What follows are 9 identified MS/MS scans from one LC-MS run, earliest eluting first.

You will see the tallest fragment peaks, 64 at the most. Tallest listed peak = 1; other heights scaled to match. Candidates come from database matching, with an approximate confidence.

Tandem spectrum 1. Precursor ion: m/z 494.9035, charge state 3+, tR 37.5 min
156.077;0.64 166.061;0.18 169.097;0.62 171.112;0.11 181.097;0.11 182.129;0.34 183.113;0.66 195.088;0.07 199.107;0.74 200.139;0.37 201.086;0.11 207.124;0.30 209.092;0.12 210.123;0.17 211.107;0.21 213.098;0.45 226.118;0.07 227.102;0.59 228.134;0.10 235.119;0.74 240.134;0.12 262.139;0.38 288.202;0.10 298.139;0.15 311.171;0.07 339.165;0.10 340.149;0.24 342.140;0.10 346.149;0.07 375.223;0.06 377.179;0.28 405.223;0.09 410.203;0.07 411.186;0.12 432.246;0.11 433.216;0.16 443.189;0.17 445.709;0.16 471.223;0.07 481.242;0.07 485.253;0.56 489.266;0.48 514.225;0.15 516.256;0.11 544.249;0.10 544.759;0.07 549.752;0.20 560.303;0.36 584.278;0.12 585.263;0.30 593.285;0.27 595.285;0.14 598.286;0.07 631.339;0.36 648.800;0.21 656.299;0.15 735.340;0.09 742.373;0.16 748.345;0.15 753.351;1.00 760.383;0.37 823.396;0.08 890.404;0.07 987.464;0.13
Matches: {"APEPTPHPAAATEGH": "firm"}
Error: -0.8 ppm
Bonds covered: 14 of 14
Stretches of unproven order: none
Ions assigned:
mz,ion
156.077,y1
213.098,y2
342.140,y3
443.189,y4
514.225,y5
585.263,y6
656.299,y7
753.351,y8
377.179,y8(2+)
890.404,y9
445.709,y9(2+)
987.464,y10
544.759,y11(2+)
471.223,y14(3+)
169.097,b2
298.139,b3
195.088,y2-H2O
735.340,y8-H2O
584.278,y12-H2O(2+)
648.800,y13-H2O(2+)
240.134,internal PAA
311.171,internal PAAA
433.216,internal PTPH
Probably co-isolated: QVEAAGGIDK, 2+, precursor 494.26. Ions: b2 228.134, y2 262.139, y3 375.223, y4 432.246, y5 489.266, y6 560.303, y7 631.339, y8 760.383

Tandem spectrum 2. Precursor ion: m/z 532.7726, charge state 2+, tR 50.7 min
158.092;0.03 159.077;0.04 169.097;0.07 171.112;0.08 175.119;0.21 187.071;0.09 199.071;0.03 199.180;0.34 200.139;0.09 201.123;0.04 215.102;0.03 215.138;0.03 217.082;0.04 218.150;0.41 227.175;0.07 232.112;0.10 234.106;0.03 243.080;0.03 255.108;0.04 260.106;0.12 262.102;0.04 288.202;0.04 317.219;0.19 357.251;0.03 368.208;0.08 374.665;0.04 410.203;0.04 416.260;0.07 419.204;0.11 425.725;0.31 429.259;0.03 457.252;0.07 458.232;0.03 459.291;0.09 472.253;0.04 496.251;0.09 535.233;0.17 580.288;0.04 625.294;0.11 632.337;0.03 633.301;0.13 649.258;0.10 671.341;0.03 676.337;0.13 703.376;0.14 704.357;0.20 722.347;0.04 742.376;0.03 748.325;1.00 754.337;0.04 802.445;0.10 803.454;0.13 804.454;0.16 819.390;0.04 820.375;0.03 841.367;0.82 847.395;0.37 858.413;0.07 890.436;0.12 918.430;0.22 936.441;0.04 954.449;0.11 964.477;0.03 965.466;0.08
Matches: {"VDDRFDVAK": "firm"}
Error: +0.8 ppm
Bonds covered: 7 of 8
Stretches of unproven order: R4-F5
Ions assigned:
mz,ion
218.150,y2
317.219,y3
368.208,y6(2+)
425.725,y7(2+)
965.466,y8
215.102,b2
633.301,b5
748.325,b6
374.665,b6(2+)
847.395,b7
918.430,b8
200.139,y2-H2O
201.123,y2-NH3
890.436,a8
419.204,internal DRF
Probably co-isolated: VC(cam)VATDVAAR, 2+, precursor 531.28. Ions: y1 175.119, b2 260.106, y4 416.260, y6 632.337, y7 703.376, y8 802.445

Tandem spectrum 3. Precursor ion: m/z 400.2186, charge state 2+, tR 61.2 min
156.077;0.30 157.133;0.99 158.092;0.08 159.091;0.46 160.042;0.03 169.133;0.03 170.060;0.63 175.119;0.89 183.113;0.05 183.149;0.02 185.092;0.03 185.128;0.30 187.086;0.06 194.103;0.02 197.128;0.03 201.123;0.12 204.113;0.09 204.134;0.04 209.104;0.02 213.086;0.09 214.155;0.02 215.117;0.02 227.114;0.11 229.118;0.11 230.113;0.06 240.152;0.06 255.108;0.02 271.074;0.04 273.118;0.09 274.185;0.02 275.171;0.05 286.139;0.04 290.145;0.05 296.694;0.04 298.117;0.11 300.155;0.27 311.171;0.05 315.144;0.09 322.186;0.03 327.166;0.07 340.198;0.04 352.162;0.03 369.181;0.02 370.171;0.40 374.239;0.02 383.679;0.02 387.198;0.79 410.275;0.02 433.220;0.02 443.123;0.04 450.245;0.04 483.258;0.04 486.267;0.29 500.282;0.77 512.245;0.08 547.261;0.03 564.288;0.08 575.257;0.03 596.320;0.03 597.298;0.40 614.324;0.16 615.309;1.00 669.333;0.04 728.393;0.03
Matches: {"ALDLPDR": "firm"}
Error: -1.1 ppm
Bonds covered: 6 of 6
Stretches of unproven order: none
Ions assigned:
mz,ion
175.119,y1
290.145,y2
387.198,y3
500.282,y4
615.309,y5
728.393,y6
185.128,b2
300.155,b3
158.092,y1-NH3
273.118,y2-NH3
370.171,y3-NH3
483.258,y4-NH3
597.298,y5-H2O
157.133,a2
185.092,internal PD-CO
201.123,internal LD-CO
213.086,internal PD
229.118,internal LD

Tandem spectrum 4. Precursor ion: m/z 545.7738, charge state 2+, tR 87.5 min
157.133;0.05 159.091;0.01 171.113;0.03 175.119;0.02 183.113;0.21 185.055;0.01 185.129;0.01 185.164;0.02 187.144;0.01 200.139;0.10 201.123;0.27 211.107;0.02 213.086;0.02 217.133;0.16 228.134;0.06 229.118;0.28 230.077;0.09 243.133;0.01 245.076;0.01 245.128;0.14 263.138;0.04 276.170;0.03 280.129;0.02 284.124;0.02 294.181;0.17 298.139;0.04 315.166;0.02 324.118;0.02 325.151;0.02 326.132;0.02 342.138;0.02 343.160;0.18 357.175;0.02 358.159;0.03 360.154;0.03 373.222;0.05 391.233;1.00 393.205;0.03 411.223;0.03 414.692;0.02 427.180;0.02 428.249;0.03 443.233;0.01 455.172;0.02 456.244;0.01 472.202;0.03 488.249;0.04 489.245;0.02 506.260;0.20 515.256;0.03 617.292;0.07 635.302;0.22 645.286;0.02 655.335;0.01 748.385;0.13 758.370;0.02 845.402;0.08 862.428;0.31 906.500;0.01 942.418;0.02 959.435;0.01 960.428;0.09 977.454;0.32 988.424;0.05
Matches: {"LDNLEDPFK": "firm"}
Error: -1.1 ppm
Bonds covered: 7 of 8
Stretches of unproven order: F8-K9
Ions assigned:
mz,ion
294.181,y2
391.233,y3
506.260,y4
635.302,y5
748.385,y6
862.428,y7
977.454,y8
229.118,b2
343.160,b3
456.244,b4
276.170,y2-H2O
373.222,y3-H2O
488.249,y4-H2O
617.292,y5-H2O
845.402,y7-NH3
960.428,y8-NH3
211.107,b2-H2O
325.151,b3-H2O
326.132,b3-NH3
201.123,a2
315.166,a3
428.249,a4
200.139,internal NL-CO
213.086,internal DP
217.133,internal PF-CO
228.134,internal NL
230.077,internal DN
243.133,internal LE
245.076,internal ED
245.128,internal PF
357.175,internal NLE
358.159,internal LED
360.154,internal DPF
472.202,internal DNLE

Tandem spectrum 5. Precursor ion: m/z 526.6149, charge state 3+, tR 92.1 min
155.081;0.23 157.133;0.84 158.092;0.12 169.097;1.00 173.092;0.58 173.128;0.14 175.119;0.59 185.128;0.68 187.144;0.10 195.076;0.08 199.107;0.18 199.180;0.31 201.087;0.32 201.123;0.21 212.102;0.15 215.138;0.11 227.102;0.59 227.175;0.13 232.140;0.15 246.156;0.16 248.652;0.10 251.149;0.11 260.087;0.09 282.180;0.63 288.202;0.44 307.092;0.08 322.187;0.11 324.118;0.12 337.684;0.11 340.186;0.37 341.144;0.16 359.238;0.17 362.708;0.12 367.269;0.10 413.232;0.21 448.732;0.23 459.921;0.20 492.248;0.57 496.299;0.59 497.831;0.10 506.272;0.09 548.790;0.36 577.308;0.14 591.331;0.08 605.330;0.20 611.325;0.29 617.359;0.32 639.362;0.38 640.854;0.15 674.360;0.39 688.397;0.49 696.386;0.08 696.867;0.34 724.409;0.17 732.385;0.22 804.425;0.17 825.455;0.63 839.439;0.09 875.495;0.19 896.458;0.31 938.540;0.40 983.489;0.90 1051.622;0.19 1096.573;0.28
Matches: {"AEPALLSGDIDHLAR": "firm"}
Error: +1.2 ppm
Bonds covered: 13 of 14
Stretches of unproven order: A1-E2
Ions assigned:
mz,ion
175.119,y1
246.156,y2
359.238,y3
496.299,y4
248.652,y4(2+)
611.325,y5
724.409,y6
362.708,y6(2+)
839.439,y7
896.458,y8
448.732,y8(2+)
983.489,y9
492.248,y9(2+)
1096.573,y10
548.790,y10(2+)
605.330,y11(2+)
640.854,y12(2+)
459.921,y13(3+)
201.087,b2
158.092,y1-NH3
173.092,a2
260.087,internal SGD
282.180,internal PAL
322.187,internal HLA
Probably co-isolated: LANPEILHASIELR, 3+, precursor 525.97. Ions: b2 185.128, y2 288.202, y5 617.359, y6 688.397, y7 825.455, y8 938.540, y9 1051.622

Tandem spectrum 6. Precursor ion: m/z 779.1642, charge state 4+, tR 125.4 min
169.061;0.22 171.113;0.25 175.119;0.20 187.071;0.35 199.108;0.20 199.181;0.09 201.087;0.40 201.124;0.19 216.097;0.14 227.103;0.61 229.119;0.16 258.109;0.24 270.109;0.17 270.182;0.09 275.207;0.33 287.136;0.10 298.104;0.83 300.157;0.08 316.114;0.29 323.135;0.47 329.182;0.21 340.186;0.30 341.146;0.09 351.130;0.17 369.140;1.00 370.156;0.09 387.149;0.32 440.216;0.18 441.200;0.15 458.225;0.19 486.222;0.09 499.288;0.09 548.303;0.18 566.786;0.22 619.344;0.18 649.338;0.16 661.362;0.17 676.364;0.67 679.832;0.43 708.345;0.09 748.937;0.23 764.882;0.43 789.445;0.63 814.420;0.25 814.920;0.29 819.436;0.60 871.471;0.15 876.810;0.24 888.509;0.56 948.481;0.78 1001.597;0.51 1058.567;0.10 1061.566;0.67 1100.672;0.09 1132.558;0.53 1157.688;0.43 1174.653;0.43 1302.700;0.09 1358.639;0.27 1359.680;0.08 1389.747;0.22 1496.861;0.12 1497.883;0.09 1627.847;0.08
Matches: {"EGEAVPEIIAHVQEDPEIGVLVLGAGTDKK": "good"}
Error: -0.5 ppm
Bonds covered: 14 of 29
Stretches of unproven order: E1-G2, P6-D15, P16-I18, G26-D28
Ions assigned:
mz,ion
275.207,y2
548.303,y5
619.344,y6
676.364,y7
789.445,y8
888.509,y9
1001.597,y10
1100.672,y11
1157.688,y12
1496.861,y15
748.937,y15(2+)
876.810,y25(3+)
187.071,b2
316.114,b3
387.149,b4
486.222,b5
169.061,b2-H2O
298.104,b3-H2O
369.140,b4-H2O
458.225,a5
171.113,internal AV
199.108,internal PE-CO
201.087,internal EA
227.103,internal PE
258.109,internal QE
270.182,internal IGV
287.136,internal GAGT
300.157,internal EAV
340.186,internal PEI
661.362,internal PEIIAH

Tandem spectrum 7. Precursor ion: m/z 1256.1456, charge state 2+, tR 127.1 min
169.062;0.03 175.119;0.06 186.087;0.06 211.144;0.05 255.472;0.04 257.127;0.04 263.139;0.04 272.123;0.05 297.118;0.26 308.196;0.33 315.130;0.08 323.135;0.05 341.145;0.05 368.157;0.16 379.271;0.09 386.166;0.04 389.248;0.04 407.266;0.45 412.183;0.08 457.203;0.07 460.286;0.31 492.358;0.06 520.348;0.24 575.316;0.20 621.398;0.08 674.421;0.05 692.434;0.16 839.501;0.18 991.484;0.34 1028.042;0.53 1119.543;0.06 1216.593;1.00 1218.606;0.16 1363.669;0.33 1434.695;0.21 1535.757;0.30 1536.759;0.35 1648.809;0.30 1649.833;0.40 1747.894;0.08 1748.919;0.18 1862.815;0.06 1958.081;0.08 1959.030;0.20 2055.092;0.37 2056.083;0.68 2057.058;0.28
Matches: {"EGQAAPPLVLTAFPGAPGFDDATLR": "firm"}
Error: -1.5 ppm
Bonds covered: 15 of 24
Stretches of unproven order: E1-Q3, P6-L8, G15-A16, P17-D20, T23-L24
Ions assigned:
mz,ion
175.119,y1
389.248,y3
460.286,y4
575.316,y5
991.484,y9
1119.543,y11
1216.593,y12
1363.669,y13
1434.695,y14
1535.757,y15
1648.809,y16
1747.894,y17
2055.092,y20
1028.042,y20(2+)
315.130,b3
386.166,b4
457.203,b5
169.062,b2-H2O
297.118,b3-H2O
368.157,b4-H2O
186.087,internal GQ
211.144,internal PL
308.196,internal PPL
407.266,internal PPLV
520.348,internal PPLVL
621.398,internal PPLVLT
1536.759,y15+i
2056.083,y20+i

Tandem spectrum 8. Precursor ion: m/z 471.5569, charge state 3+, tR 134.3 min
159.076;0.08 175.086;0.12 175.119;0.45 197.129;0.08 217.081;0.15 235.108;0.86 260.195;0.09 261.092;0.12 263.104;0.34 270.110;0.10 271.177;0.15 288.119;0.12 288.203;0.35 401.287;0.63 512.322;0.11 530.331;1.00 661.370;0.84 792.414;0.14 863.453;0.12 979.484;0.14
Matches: {"DFATDAMMELIR": "firm"}
Error: +0.9 ppm
Bonds covered: 8 of 11
Stretches of unproven order: D1-F2, A3-D5
Ions assigned:
mz,ion
175.119,y1
288.203,y2
401.287,y3
530.331,y4
661.370,y5
792.414,y6
863.453,y7
263.104,b2
271.177,y2-NH3
512.322,y4-H2O
235.108,a2
217.081,internal TD
261.092,internal ME
270.110,internal ATD-H2O
288.119,internal ATD

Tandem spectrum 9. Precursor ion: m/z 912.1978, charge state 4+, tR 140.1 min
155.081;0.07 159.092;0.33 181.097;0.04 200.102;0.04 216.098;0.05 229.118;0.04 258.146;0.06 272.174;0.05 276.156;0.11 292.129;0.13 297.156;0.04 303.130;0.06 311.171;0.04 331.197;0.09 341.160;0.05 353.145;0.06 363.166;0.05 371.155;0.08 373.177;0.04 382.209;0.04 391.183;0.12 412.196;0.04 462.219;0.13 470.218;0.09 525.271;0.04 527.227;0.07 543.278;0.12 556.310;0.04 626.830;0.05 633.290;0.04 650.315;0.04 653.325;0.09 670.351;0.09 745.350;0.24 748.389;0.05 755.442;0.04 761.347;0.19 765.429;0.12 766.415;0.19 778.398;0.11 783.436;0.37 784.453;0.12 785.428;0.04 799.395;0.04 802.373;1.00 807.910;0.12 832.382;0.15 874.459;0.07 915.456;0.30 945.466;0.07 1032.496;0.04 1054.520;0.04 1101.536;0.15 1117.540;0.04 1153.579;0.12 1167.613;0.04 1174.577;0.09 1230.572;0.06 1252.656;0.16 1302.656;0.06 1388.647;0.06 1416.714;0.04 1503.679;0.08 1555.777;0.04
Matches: {"LGASVQNIPGSEVYQALSSGAIDGTEWIGPWADEK": "good"}
Error: -0.4 ppm
Bonds covered: 15 of 34
Stretches of unproven order: L1-Q6, P9-E12, Y14-I22, G24-T25, P30-W31, E34-K35
Ions assigned:
mz,ion
276.156,y2
391.183,y3
462.219,y4
745.350,y6
373.177,y6(2+)
802.373,y7
915.456,y8
1101.536,y9
1230.572,y10
1388.647,y12
1503.679,y13
556.310,b6
670.351,b7
783.436,b8
1153.579,b12
1252.656,b13
258.146,y2-H2O
311.171,b4-H2O
653.325,b7-NH3
765.429,b8-H2O
766.415,b8-NH3
755.442,a8
155.081,internal PG
200.102,internal QA
216.098,internal GAS
229.118,internal EV
292.129,internal YQ
303.130,internal SSGA
341.160,internal GPW
363.166,internal YQA
371.155,internal PGSE
382.209,internal NIPG
412.196,internal GPWA
633.290,internal PGSEVY
159.092,imm(W)

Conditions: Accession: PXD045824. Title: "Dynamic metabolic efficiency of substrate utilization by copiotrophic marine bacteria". Organisms in this study: Alteromonas macleodii and Ruegeria pomeroyi DSS-3. Conditions of this sample: strain: DSS-3; material: cells; medium: acetate. Digestion was done with trypsin. Instrument | Orbitrap Fusion.